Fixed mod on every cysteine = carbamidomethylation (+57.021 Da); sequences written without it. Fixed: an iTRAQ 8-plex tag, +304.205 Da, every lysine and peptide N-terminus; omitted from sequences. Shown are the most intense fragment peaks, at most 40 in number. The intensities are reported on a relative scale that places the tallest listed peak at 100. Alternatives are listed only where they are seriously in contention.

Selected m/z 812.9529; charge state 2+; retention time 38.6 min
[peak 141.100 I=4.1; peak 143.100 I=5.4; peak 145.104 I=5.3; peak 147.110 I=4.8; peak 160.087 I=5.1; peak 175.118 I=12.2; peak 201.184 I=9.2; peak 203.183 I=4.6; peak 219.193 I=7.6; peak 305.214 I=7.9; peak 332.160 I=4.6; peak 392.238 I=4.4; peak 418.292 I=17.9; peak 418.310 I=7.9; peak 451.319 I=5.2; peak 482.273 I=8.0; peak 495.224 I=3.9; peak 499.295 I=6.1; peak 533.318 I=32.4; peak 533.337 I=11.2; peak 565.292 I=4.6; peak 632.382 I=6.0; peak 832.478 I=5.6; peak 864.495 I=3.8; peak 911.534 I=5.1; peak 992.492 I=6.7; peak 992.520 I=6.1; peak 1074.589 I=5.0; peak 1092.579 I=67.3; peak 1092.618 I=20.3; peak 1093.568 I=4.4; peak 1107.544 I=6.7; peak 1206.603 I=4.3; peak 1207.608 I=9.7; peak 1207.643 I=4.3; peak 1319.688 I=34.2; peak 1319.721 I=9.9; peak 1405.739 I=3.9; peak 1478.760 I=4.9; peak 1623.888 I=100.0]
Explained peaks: 175.118 (y1) | 499.295 (y4) | 832.478 (y7) | 1092.579 (y9) | 1207.608 (y10) | 418.292 (b1) | 533.318 (b2) | 482.273 (y4-NH3) | 332.160 (internal PYA) | 495.224 (internal PYAY) | 305.214 (intact tag)
Peptide: LDPYAYVPLNR
Est. probability: 98%
Modified residues: only the fixed ones
Formula: C69[13C]7H117N18[15N]O20
Cleavages seen: 5 of 10
Protein match: RRP12-like protein (Rrp12, Q6P5B0)
Organism: Mus musculus
Neutral mass: 1623.891 Da

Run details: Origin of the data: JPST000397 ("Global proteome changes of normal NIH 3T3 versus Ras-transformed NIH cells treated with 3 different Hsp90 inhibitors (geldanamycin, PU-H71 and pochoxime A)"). This one is from Mus musculus. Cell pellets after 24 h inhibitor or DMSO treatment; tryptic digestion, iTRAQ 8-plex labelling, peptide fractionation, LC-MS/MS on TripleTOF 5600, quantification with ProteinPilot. Proteins were subjected to digestion with trypsin. The data come from TripleTOF 5600.